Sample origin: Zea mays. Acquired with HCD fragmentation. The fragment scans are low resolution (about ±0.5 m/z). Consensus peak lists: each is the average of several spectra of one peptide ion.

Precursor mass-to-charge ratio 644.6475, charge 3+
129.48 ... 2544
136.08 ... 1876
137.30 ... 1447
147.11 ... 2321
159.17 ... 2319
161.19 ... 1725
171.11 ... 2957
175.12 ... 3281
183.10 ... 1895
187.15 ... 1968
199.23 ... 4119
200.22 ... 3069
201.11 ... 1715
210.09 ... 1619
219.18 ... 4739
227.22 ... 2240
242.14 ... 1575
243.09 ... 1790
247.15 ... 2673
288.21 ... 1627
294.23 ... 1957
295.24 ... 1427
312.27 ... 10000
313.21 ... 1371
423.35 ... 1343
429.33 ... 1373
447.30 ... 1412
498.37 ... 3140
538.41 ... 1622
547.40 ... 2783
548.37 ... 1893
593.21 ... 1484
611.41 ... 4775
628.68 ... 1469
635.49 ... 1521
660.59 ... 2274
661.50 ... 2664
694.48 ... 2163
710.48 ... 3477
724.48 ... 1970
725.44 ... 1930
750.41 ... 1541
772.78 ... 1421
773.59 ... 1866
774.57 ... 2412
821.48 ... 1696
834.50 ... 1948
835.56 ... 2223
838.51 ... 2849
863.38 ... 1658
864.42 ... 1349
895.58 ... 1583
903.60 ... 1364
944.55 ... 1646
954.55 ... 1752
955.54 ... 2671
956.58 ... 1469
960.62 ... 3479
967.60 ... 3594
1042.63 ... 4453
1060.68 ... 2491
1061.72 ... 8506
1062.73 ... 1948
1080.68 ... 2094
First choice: TSAQMDAFLEQVIADHR
Assignment confidence: 99%
Molecular formula: C82H130N24O28S
Intensity explained: 28%
Bond coverage: 8 of 16
Explained peaks:
y1: 175.12
y2: 312.27
y4: 498.37
y5: 611.41
y6: 710.48
y7: 838.51
y8: 967.60
y9: 1080.68
b12++: 661.50
y2-H2O: 294.23
y7-NH3: 821.48
b2-H2O: 171.11
a2: 161.19